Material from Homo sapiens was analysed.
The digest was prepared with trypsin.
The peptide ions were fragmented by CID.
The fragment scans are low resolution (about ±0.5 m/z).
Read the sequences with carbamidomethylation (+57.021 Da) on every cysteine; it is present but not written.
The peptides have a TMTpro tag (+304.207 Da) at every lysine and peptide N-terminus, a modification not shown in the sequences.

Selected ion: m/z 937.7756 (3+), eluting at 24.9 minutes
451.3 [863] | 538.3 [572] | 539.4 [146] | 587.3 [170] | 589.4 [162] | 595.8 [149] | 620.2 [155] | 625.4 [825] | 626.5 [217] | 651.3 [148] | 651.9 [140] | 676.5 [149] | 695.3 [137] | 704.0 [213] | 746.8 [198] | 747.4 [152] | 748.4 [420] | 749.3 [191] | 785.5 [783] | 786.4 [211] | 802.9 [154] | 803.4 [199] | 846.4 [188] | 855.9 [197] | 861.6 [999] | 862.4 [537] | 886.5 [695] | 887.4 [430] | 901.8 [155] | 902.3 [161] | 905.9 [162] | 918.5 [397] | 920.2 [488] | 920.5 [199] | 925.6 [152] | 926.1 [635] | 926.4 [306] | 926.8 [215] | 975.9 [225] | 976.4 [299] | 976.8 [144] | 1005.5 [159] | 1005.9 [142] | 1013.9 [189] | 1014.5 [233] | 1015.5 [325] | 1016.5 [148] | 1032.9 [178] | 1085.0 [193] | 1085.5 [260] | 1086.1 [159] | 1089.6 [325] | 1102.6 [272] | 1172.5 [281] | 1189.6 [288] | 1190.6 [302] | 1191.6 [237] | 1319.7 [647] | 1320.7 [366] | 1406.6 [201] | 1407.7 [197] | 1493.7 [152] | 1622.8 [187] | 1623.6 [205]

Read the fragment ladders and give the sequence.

The 3+ precursor ion, m/z 937.7756, has neutral mass 2810.305 Da.

y series from the C-terminal end, starting value H2O + H+ (19.018):
y1 451.3: +432.3 = K(+304.21)
y2 538.3: +87.0 = S
y3 625.4: +87.1 = S
y4 785.5: +160.1 = C(+57.02)
y5 886.5: +101.0 = T
y6 1015.5: +129.0 = E
y7 1102.6: +87.1 = S
y8 1189.6: +87.0 = S
End of the y ladder to MH+: 1621.7 = an unresolved gap

The b ions, taken from the N-terminus, build up from a proton (1.007):
b ion 620.2: +619.2 = a gap that fits E + W, after taking off the terminal +304.21 (order open)
b ion 748.4: +128.2 = Q
b ion 861.6: +113.2 = L/I
b ion 918.5: +56.9 = G
b ion 1089.6: +171.1 = a gap that fits G + N (order open)
b ion 1190.6: +101.0 = T
b ion 1319.7: +129.1 = E
b ion 1406.6: +86.9 = S
b ion 1493.7: +87.1 = S
b ion 1622.8: +129.1 = E

What the steps support is [619.2 Da]QLG[171.1 Da]TESSESSETCSSK; they leave the rest open. Read L as L or I.

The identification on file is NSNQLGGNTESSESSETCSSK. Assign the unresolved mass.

- [TMTpro]-NSN: calculated 619.325, observed 619.2
- GN: calculated 171.064, observed 171.1
The whole peptide comes to 2810.312 Da, against 2810.305 measured.

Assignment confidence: confident, 99%
Fragment ions:
mz,ion
451.3,y(1)
538.3,y(2)
625.4,y(3)
785.5,y(4)
886.5,y(5)
1015.5,y(6)
1102.6,y(7)
1189.6,y(8)
746.8,y(11)++
976.4,y(16)++
1032.9,y(17)++
620.2,b(3)
748.4,b(4)
861.6,b(5)
918.5,b(6)
1089.6,b(8)
1190.6,b(9)
1319.7,b(10)
1406.6,b(11)
704.0,b(11)++
1493.7,b(12)
1622.8,b(13)
855.9,b(14)++
1013.9,b(17)++
846.4,b(14)-H2O++
1085.0,b(18)-H2O++
595.8,b(9)++ or y(8)++
539.4,y(2) isotope
626.5,y(3) isotope
749.3,b(4) isotope
786.4,y(4) isotope
862.4,b(5) isotope
887.4,y(5) isotope
1016.5,y(6) isotope
1191.6,b(9) isotope
1320.7,b(10) isotope
1407.7,b(11) isotope
1623.6,b(13) isotope